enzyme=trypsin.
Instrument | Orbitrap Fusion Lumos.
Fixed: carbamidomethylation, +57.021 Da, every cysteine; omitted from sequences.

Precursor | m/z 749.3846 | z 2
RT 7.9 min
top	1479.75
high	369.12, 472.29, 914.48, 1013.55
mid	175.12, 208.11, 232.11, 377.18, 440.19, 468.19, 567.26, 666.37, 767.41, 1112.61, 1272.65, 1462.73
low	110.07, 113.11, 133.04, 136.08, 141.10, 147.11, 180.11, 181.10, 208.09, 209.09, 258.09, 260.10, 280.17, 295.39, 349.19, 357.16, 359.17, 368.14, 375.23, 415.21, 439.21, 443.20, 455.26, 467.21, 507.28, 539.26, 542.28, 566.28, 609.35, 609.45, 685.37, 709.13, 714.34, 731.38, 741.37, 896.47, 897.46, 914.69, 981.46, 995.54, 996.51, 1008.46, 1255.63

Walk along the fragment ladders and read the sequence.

Precursor m/z 749.3846 at 2+ works out to 1496.755 Da neutral mass.

y ladder as read from the C-terminus, with water plus a proton (19.018) as the base:
y1 175.12: +156.10 = R
y3 375.23: +200.11 = a gap that may be L/I + S, or T + V (this step gives no order)
y4 472.29: +97.06 = P
y5 609.35: +137.06 = H
y6 666.37: +57.02 = G
y7 767.41: +101.04 = T
y8 914.48: +147.07 = F
y9 1013.55: +99.07 = V
y10 1112.61: +99.06 = V
y11 1272.65: +160.04 = C(+57.02)
Remaining mass between the last y ion and MH+: 225.11 = a gap that may be P + Q (this step gives no order)

Reading, N- to C-terminus: <225.11>CVVFTGHP<200.11>R (unresolved stretches are given as masses).

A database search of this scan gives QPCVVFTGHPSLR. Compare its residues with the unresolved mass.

225.11 Da is QP, whose residues add up to 225.111.
200.11 Da is SL, whose residues add up to 200.116.
Whole peptide: calculated 1496.756 Da, measured 1496.755.

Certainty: 99%
What each peak is: {"110.07": "H immonium", "133.04": "C(cam) immonium", "175.12": "y1", "208.11": "b2-H2O", "209.09": "b2-NH3", "232.11": "internal CV-CO", "258.09": "internal PC", "260.10": "internal CV", "357.16": "internal PCV", "359.17": "internal CVV", "368.14": "b3-H2O", "369.12": "b3-NH3", "375.23": "y3", "443.20": "internal FTGH", "455.26": "y4-NH3", "467.21": "b4-H2O", "468.19": "b4-NH3", "472.29": "y4", "507.28": "y9 2+", "566.28": "b5-H2O", "567.26": "b5-NH3", "609.35": "y5", "666.37": "y6", "767.41": "y7", "896.47": "y8-H2O", "897.46": "y8-NH3", "914.48": "y8", "995.54": "y9-H2O", "1008.46": "b9-H2O", "1013.55": "y9", "1112.61": "y10", "1255.63": "y11-NH3", "1272.65": "y11"}